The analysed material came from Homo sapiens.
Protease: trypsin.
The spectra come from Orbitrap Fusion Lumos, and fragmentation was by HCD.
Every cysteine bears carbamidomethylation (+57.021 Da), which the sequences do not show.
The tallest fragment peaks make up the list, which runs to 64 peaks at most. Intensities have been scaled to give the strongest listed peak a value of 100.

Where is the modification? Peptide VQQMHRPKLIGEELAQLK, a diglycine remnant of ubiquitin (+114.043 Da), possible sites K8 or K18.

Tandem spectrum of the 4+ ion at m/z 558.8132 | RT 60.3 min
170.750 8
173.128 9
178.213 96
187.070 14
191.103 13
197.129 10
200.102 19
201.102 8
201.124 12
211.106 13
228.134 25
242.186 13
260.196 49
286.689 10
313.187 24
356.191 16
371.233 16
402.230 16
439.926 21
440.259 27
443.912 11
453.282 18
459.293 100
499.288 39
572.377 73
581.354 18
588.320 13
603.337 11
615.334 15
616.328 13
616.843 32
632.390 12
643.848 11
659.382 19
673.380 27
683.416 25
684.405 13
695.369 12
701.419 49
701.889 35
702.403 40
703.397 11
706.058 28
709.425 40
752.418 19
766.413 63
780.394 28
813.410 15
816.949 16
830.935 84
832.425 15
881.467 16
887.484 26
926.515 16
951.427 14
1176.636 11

Take y4+ at 459.293, y5+ at 572.377 and b13++ at 830.935: this evidence fits K8 and not K18. Site: K8. Peptide: VQQMHRPK(gg)LIGEELAQLK.

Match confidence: confident, 99%
Annotated peaks:
187.070	int(GE)
200.102	int(AQ)
211.106	b2-NH3+
228.134	b2+
242.186	y2-H2O+
260.196	y2+
286.689	y5++
313.187	int(LAQ)
356.191	b3+
371.233	y3-NH3+
453.282	int(PK(gg)L)
459.293	y4+
572.377	y5+
616.843	b9++
673.380	b10++
701.419	y6+
701.889	b11++
766.413	b12++
780.394	b6+
830.935	b13++
887.484	y8+